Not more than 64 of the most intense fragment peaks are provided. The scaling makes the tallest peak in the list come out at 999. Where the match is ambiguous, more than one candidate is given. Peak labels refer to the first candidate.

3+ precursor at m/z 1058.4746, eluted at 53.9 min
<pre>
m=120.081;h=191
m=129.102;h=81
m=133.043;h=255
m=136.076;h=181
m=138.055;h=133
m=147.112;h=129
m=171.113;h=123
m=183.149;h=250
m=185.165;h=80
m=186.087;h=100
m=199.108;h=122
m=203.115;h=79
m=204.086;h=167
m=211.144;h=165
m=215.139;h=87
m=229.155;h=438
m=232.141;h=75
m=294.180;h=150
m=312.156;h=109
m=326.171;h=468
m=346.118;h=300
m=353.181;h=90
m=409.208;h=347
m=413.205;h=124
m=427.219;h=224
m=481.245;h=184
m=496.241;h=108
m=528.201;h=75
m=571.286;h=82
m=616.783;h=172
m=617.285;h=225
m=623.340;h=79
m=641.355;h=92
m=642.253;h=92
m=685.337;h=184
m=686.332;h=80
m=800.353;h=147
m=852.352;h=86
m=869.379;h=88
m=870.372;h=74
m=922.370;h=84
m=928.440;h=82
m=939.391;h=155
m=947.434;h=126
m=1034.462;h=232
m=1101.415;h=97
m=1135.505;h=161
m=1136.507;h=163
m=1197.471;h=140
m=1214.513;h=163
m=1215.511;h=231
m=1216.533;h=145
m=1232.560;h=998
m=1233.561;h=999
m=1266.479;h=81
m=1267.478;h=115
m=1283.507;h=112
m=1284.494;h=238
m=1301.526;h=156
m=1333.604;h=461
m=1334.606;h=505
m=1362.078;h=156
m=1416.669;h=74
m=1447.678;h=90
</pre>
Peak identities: immonium F = 120.081 | y1-H2O = 129.102 | immonium C(cam) = 133.043 | immonium Y = 136.076 | y1 = 147.112 | b2 = 186.087 | y2 = 294.180 | internal-PLD = 326.171 | b3 = 346.118 | internal-SPLD = 413.205 | internal-PLDT = 427.219 | internal-PNSGGD = 528.201 | y4 = 571.286 | y10^2 = 616.783 | y10^2 13C = 617.285 | internal-PLDTLT = 641.355 | y5 = 685.337 | y6 = 800.353 | y16-NH3^2 = 928.440 | y7 = 947.434 | y8 = 1034.462 | b11 = 1101.415 | y9 = 1135.505 | y9 13C = 1136.507 | b12-NH3 = 1197.471 | y10-NH3 = 1215.511 | y10 = 1232.560 | y10 13C = 1233.561 | b13-H2O = 1283.507 | b13-NH3 = 1284.494 | b13 = 1301.526 | y11 = 1333.604 | y11 13C = 1334.606
Rank 1: ANC[+57.0215]PNSGGDNNLSPLDTLTPTSFDNNYFK
Conf.: 0.99
Formula: C135H201N37O50S
Monoisotopic mass: 3172.4044 Da
Mass error: -0.8 ppm
Matched intensity: 66%
Source protein: Peroxidase (OLEA9_A024386, A0A8S0U4X4)

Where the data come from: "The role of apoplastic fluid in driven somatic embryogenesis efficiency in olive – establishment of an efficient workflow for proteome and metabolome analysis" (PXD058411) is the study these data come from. Sample organism: Olea europaea subsp. europaea. The study develops a workflow to analyse proteins and metabolites secreted by olive embryogenic cultures into their liquid conditioned medium, to explore factors affecting somatic embryogenesis competence. Secreted proteins were concentrated by lyophilization, precipitated, and identified by LC-MS/MS, while metabolites were profiled by NMR against fresh control medium. Recorded for this sample: strain: cultivar Galega vulgar, embryogenic line; material: conditioned culture medium (secretome). Enzyme: trypsin. Mass spectrometer: Orbitrap Exploris 240.